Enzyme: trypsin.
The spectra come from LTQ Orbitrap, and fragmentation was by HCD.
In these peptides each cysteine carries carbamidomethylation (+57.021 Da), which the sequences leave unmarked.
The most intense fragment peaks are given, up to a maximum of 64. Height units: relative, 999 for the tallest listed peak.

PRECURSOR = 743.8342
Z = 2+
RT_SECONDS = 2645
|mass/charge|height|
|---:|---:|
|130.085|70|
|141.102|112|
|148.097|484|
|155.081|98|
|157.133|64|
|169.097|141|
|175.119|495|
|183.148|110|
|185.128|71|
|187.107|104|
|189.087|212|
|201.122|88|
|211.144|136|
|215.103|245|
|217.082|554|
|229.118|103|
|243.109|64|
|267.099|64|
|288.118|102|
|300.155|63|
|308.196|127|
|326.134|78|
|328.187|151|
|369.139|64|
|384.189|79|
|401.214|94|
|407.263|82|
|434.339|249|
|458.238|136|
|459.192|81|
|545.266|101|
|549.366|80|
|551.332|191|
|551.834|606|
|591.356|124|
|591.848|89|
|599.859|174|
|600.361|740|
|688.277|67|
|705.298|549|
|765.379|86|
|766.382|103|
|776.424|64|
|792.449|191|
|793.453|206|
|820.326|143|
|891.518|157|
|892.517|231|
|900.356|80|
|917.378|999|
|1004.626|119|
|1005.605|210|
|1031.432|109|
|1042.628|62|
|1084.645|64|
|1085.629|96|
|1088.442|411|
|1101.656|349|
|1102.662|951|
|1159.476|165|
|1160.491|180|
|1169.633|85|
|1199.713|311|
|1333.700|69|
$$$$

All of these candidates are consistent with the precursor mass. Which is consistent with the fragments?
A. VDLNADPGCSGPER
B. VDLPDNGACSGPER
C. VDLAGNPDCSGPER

Select C (VDLAGNPDCSGPER).

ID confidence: 0.99
What each peak is: 175.119 -> y1 | 401.214 -> y3 | 458.238 -> y4 | 545.266 -> y5 | 705.298 -> y6 | 820.326 -> y7 | 917.378 -> y8 | 459.192 -> y8 2+ | 1088.442 -> y10 | 1159.476 -> y11 | 215.103 -> b2 | 328.187 -> b3 | 384.189 -> y3-NH3 | 688.277 -> y6-NH3 | 900.356 -> y8-NH3 | 187.107 -> a2 | 243.109 -> internal-AGN | 300.155 -> internal-DLA